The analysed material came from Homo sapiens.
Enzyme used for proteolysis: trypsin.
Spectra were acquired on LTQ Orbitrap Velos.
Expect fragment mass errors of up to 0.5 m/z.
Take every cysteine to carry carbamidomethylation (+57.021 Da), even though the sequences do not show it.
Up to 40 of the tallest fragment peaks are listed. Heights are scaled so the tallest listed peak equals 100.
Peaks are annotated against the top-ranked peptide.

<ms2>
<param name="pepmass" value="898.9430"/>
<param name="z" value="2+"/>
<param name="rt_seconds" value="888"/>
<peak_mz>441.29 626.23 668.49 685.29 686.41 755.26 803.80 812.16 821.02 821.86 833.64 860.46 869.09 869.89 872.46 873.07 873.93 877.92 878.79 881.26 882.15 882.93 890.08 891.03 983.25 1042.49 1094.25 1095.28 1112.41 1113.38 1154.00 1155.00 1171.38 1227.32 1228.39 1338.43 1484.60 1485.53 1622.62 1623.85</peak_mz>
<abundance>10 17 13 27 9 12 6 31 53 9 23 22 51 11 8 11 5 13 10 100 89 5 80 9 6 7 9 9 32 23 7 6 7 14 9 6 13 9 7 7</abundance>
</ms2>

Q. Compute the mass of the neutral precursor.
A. Neutral mass = 2 × (m/z − 1.00728) = 1795.871 Da.

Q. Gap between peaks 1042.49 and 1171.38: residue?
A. The gap is 128.89, which matches glutamate (E), residue mass 129.04.

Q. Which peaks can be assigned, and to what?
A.
  441.29 b3
  626.23 y4
  685.29 b5
  686.41 b5 iso1
  755.26 y5
  812.16 b12²⁺ or y12-H2O²⁺
  821.02 y12²⁺
  890.08 p-H2O²⁺
  983.25 y7
  1042.49 b8
  1112.41 y8
  1113.38 y8 iso1
  1171.38 b9
  1227.32 y9
  1228.39 y9 iso1
  1338.43 y10-H2O
  1484.60 y11
  1485.53 y11 iso1

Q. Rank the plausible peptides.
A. RRKEDEVEEWQHR
Certainty: firm